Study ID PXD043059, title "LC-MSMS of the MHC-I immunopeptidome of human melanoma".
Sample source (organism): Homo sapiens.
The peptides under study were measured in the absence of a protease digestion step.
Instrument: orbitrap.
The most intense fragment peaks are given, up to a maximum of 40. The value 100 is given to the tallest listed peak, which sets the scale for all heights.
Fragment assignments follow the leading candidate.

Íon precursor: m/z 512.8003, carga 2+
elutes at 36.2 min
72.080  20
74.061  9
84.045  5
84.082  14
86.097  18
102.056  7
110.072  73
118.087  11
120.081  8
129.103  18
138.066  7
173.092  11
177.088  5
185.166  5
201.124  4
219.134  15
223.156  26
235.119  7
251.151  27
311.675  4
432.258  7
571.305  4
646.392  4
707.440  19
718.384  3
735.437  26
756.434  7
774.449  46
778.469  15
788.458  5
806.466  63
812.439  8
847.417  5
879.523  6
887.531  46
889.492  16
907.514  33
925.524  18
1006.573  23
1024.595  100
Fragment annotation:
imm V	72.080
imm T	74.061
imm Q-17	84.045
imm L/I	86.097
imm H	110.072
y1	118.087
int. AT	173.092
y2-18	201.124
y2	219.134
a2	223.156
b2	251.151
b5^2	311.675
y6	646.392
b6	735.437
y7-18	756.434
y7	774.449
a7	778.469
b7-18	788.458
b7	806.466
a8	879.523
y8	887.531
b8-18	889.492
b8	907.514
prec	1024.595
Candidate peptides:
1. HLQRSLATV, 99%
Modified residues: none
Elemental formula: C44H77N15O13
Calculated monoisotopic mass: 1023.5825 Da
Precursor error: +3.4 ppm
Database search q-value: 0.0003
Source protein: Inositol 1,4,5-trisphosphate receptor-interacting protein-like 2 (ITPRIPL2, Q3MIP1)
Residues: 258-266
Species: Homo sapiens
Precursor neutral mass: 1023.586 Da
Order not fixed by the main ion series: R4-S5